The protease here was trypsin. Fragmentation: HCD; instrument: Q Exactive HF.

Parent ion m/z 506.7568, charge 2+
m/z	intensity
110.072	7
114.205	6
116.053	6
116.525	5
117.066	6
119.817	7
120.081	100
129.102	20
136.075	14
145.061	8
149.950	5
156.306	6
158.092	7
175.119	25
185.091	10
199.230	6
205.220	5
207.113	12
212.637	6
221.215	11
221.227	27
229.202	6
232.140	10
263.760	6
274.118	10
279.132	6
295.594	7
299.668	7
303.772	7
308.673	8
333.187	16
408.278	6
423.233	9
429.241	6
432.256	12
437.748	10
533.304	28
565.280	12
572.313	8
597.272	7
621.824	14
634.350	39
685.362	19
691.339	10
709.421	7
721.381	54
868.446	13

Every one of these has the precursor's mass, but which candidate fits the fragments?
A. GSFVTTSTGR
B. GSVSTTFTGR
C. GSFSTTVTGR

Choose C, GSFSTTVTGR.

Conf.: 0.99
Assigned peaks: 175.119: y1, 232.140: y2, 333.187: y3, 432.256: y4, 533.304: y5, 634.350: y6, 721.381: y7, 868.446: y8, 145.061: b2, 158.092: y1-NH3, 308.673: y6-H2O++, 274.118: b3-H2O, 117.066: a2, 120.081: imm. F